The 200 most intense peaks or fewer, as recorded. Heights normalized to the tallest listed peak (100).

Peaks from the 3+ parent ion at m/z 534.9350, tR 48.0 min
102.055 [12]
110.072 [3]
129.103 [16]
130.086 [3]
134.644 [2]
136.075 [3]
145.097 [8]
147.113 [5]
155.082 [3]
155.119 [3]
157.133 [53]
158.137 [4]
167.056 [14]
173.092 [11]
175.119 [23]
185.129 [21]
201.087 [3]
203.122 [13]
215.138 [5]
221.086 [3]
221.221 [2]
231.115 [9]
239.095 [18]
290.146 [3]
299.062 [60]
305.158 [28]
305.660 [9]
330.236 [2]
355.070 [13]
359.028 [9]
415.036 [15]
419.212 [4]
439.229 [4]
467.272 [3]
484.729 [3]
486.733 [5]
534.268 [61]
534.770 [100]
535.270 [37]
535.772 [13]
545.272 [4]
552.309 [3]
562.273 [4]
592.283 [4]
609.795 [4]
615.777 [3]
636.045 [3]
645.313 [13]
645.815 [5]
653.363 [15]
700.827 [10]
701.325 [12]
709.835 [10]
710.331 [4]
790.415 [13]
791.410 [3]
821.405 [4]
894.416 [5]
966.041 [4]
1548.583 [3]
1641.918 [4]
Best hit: ALEAENNAHTIYTR 99%
Chemical formula: C68H107N21O24
Calculated mass: 1601.7798 Da
Matched intensity: 29%
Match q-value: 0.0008
Protein: Semaphorin-3E (Sema3e, P70275)
Protein positions: 252-265
Order not fixed by the main ion series: A1-L2, N6-A8, Y12-T13
Explained peaks: 102.06 (imm E), 110.07 (imm H), 136.08 (imm Y), 157.13 (a2), 158.14 (a2 M+1), 175.12 (y1), 185.13 (b2), 439.23 (y3), 545.27 (y9++), 552.31 (y4), 609.80 (y10++), 645.31 (y11++), 645.82 (y11++ M+1), 653.36 (y5), 700.83 (y12-H2O++), 701.33 (y12-NH3++), 709.84 (y12++), 710.33 (y12++ M+1), 790.42 (y6)

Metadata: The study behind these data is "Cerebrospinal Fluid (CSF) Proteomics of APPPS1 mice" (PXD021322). Source species: Mus musculus. Cleavage enzyme: trypsin. Fragmentation was carried out by HCD, with Q Exactive as the instrument.